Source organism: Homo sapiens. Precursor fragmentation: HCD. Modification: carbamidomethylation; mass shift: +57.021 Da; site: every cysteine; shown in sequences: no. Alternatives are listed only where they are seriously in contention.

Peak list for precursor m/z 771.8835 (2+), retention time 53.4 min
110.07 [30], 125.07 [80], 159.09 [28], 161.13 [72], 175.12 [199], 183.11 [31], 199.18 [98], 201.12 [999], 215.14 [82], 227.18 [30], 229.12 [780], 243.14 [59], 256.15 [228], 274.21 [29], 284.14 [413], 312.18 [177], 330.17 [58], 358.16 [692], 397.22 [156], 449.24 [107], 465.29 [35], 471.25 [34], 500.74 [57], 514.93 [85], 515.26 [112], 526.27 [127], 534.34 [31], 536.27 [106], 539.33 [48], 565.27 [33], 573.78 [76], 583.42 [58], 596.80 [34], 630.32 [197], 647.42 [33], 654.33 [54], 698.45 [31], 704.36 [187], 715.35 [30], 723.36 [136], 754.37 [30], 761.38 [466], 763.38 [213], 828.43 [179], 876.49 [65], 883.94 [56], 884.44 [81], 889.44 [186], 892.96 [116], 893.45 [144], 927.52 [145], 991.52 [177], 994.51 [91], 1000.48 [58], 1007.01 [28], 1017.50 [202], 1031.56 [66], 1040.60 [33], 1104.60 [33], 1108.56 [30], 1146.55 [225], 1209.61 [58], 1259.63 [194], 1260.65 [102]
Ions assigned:
y1: 175.12
y2: 312.18
y3: 449.24
y4: 536.27
y6: 704.36
y7: 761.38
y8: 889.44
y9: 1017.50
y10: 1146.55
y10^2: 573.78
y11: 1259.63
y11^2: 630.32
y12^2: 723.36
b2: 284.14
b3: 397.22
b4: 526.27
b5: 654.33
y9-NH3: 1000.48
y9-NH3^2: 500.74
a2: 256.15
p-NH3^2: 763.38
internal LE-CO: 215.14
internal LE: 243.14
immonium H: 110.07
immonium W: 159.09
Call: PWLEQQGPASHHR (fairly confident, 90%)
Modified residues: none
Intensity explained: 45%
Cleavages seen: 11 of 12
Protein: Gastrin (GAST, P01350)
Organism: Homo sapiens
Precursor neutral mass: 1541.752 Da
Order not fixed by the main ion series: P8-A9